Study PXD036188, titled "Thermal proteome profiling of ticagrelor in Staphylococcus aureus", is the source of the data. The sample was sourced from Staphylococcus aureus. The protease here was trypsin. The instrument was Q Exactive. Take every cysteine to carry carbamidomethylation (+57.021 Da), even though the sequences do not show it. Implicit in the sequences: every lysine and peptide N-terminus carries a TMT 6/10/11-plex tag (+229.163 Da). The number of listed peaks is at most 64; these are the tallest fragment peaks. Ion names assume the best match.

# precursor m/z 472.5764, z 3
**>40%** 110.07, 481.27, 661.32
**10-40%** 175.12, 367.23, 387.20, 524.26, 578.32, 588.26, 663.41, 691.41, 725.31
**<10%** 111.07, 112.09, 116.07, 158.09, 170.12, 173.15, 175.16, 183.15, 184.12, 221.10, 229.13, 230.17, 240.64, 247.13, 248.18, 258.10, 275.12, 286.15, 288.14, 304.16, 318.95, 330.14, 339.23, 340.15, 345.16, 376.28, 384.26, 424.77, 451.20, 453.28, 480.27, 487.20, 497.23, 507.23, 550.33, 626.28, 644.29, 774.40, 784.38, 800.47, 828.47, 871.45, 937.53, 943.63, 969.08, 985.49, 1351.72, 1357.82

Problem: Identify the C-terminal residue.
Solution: Arginine, i.e. R.

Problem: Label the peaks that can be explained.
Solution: 110.07 [imm H]; 111.07 [imm H isotope]; 112.09 [imm R-NH3]; 158.09 [y1-NH3]; 175.12 [y1]; 184.12 [b1²⁺]; 230.17 [tag ion]; 247.13 [HH-CO internal]; 275.12 [HH internal]; 286.15 [y2-H2O]; 304.16 [y2]; 339.23 [a1]; 367.23 [b1]; 387.20 [y3-CH4SO]; 451.20 [y3]; 453.28 [a2]; 481.27 [b2]; 524.26 [y4-CH4SO]; 550.33 [a3]; 578.32 [b3]; 588.26 [y4]; 661.32 [y5-CH4SO]; 663.41 [a4]; 691.41 [b4]; 725.31 [y5]; 774.40 [y6-CH4SO]; 800.47 [a5]; 828.47 [b5]; 871.45 [y7-CH4SO]; 985.49 [y8-CH4SO]

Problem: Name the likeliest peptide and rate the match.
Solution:
* HNPIHHM[+15.9949]ER: near certain, 99%

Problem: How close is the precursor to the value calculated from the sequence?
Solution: Calc. m/z 472.5770, error -1.2 ppm.

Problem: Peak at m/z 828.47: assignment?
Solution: m/z 828.47 is identified as b5, representing the first 5 residues (HNPIH), charge 1+.